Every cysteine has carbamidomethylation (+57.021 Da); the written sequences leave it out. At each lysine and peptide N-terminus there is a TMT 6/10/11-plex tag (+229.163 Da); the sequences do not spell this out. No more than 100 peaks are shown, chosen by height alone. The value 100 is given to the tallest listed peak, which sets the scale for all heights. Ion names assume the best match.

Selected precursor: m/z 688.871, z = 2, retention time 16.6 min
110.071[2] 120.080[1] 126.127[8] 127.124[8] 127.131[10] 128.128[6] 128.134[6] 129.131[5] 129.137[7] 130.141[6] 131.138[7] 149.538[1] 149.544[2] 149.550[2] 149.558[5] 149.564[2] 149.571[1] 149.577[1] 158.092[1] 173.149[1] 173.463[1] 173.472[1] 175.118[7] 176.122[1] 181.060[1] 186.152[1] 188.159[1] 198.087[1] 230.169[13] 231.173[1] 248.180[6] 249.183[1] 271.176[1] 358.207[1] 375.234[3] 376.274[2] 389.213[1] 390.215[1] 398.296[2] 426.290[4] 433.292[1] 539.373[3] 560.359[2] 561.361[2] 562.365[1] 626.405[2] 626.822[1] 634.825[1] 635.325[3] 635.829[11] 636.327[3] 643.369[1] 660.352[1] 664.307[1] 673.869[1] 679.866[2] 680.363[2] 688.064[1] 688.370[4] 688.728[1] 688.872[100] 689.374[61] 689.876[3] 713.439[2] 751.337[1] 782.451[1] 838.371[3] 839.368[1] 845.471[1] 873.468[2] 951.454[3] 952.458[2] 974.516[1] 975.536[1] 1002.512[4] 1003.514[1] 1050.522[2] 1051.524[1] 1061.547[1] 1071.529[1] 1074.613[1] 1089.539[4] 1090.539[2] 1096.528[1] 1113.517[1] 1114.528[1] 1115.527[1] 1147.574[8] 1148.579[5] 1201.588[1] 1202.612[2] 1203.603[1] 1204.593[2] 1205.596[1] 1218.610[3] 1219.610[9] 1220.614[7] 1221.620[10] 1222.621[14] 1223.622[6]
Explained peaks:
126.13,reporter ion
127.12,reporter ion
127.13,reporter ion
128.13,reporter ion
128.13,reporter ion
129.13,reporter ion
129.14,reporter ion
130.14,reporter ion
131.14,reporter ion
158.09,y1-NH3
175.12,y1
176.12,y1 M+1
230.17,tag ion
231.17,tag ion M+1
271.18,y2-NH3
358.21,y3-NH3
375.23,y3
398.30,a2
426.29,b2
539.37,b3
626.41,b4
664.31,y5
679.87,precursor-H2O(2+)
680.36,precursor-H2O(2+) M+1
688.87,precursor(2+)
689.37,precursor(2+) M+1
689.88,precursor(2+) M+2
713.44,b5
751.34,y6
838.37,y7
839.37,y7 M+1
845.47,a6
873.47,b6
951.45,y8
952.46,y8 M+1
974.52,a7
1002.51,b7
1003.51,b7 M+1
1050.52,y9
1051.52,y9 M+1
1061.55,a8
1071.53,b8-H2O
1089.54,b8
1090.54,b8 M+1
Best match: PVLSSCESIR, almost certain
Theoretical neutral mass: 1375.7332 Da
Intensity explained: 68%
Backbone bonds with an ion: 9 of 9
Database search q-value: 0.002
Protein match: N-acetyltransferase-like protein (CTHT_0036120, G0S7A1)
Position in protein: 110-119
Protein's organism: Chaetomium thermophilum
Order not fixed by the main ion series: none

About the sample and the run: The biological material was derived from Thermochaetoides thermophila. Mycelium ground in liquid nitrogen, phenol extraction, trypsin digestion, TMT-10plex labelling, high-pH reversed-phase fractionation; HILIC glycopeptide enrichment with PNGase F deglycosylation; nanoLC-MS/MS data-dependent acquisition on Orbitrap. Conditions of this sample: strain: CGMCC 3.17990; material: mycelium; medium: CCM medium; time: 3 days growth; temperature: 30, 50 and 55 °C mixed in one TMT set; fraction: 8. Proteins were cut into peptides with trypsin. Acquisition details: instrument Q Exactive Plus, fragmentation HCD.